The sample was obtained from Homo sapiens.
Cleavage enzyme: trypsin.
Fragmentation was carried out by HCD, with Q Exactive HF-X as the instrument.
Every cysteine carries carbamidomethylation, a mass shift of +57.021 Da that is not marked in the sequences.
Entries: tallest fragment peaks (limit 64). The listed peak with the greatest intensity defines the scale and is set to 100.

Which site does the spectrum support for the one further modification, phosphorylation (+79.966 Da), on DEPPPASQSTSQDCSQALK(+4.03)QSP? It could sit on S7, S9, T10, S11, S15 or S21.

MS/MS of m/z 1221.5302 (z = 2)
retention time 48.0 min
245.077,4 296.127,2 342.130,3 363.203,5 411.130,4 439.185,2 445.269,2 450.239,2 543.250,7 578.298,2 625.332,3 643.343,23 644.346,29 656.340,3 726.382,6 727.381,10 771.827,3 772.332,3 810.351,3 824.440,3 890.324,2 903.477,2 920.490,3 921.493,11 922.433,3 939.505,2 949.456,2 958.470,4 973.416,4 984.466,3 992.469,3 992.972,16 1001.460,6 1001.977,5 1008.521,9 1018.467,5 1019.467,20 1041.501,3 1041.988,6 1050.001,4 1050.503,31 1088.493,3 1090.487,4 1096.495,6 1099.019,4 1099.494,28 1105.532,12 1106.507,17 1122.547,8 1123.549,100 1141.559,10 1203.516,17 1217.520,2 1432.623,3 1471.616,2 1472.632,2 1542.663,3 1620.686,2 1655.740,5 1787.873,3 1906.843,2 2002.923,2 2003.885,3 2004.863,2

The ion evidence from y(3) at 411.130, y(4) at 543.250 and y(6) at 727.381 matches a modified S21 and not a modification on S15. The assignment to S21 agrees with y(3) at 411.130, y(4) at 543.250 and y(6) at 727.381, while the assignment to S11 does not. Evidence: y(3) at 411.130, y(4) at 543.250 and y(6) at 727.381. Fits S21. Does not fit T10. The modification lies on S21, hence DEPPPASQSTSQDCSQALK(+4.03)QS(+79.97)P.

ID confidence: 99%
Fragment matches: 245.077 -> b(2); 342.130 -> b(3); 363.203 -> internal PPPA; 411.130 -> y(3); 439.185 -> b(4); 445.269 -> y(4)-H3PO4; 450.239 -> internal PPPAS; 543.250 -> y(4); 578.298 -> internal PPPASQ; 656.340 -> y(5); 727.381 -> y(6); 1001.977 -> y(19)-H3PO4^2; 1050.503 -> y(20)-H3PO4^2; 1090.487 -> y(20)-H2O^2; 1099.494 -> y(20)^2; 1217.520 -> y(10); 1432.623 -> y(12); 1620.686 -> y(14); 1906.843 -> y(17); 2002.923 -> y(19)-H3PO4; 2003.885 -> y(18)